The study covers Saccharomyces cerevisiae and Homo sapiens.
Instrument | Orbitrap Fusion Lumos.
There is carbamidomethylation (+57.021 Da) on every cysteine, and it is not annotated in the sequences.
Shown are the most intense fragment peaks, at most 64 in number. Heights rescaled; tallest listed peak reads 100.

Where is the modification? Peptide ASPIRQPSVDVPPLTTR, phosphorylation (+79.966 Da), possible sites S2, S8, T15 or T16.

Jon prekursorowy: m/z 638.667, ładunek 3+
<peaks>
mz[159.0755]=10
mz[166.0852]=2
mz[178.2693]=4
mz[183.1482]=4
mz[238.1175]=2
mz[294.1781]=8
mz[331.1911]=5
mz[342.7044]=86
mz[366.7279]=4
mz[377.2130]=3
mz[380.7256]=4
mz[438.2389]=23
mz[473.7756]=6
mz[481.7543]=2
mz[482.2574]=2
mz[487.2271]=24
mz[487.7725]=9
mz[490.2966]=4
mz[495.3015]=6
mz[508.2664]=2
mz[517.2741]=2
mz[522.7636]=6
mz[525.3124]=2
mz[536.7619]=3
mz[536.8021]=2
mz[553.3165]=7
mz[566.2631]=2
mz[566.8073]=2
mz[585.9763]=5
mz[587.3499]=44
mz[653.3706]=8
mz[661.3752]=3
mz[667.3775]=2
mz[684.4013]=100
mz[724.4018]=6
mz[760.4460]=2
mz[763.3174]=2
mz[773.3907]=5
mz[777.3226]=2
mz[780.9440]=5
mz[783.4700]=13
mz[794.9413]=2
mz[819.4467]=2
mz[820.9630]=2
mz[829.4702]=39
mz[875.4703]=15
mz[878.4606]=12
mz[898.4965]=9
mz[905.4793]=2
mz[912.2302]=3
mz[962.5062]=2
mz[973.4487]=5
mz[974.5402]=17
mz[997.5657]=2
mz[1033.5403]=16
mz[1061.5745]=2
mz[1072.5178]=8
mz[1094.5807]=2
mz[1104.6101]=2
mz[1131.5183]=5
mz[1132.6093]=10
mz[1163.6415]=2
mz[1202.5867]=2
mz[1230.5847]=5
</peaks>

The modification must be on S8, not on S2, to fit b2 at 159.0755, b6 at 653.3706 and y15^2 at 878.4606. The modification must be on S8, not on T15, to fit y6^2 at 342.7044, y5 at 587.3499 and y6 at 684.4013. Putting the modification on S8 matches y6^2 at 342.7044, y5 at 587.3499 and y6 at 684.4013; putting it on T16 does not. Modification site S8, peptide ASPIRQPS(ph)VDVPPLTTR.

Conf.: very high
Fragment assignments:
mz,ion
684.4013,y6
342.7044,y6^2
587.3499,y5
829.4702,y15-H3PO4^2
1033.5403,b10-H3PO4
783.4700,y7
878.4606,y15^2
1132.6093,b11-H3PO4
159.0755,b2
898.4965,y8
294.1781,y5^2
653.3706,b6
724.4018,y13-H3PO4^2
495.3015,internal PIRQ
1230.5847,b11
585.9763,y15^3
780.9440,y14-H3PO4^2
1131.5183,b10
773.3907,y13^2
490.2966,y4
377.2130,y3
667.3775,y6-NH3
517.2741,b10-H3PO4^2
819.4467,b8-H3PO4
997.5657,y9
566.8073,b11-H3PO4^2
566.2631,b10^2
1202.5867,a11
1163.6415,y11-H3PO4
238.1175,b3-H2O
525.3124,b5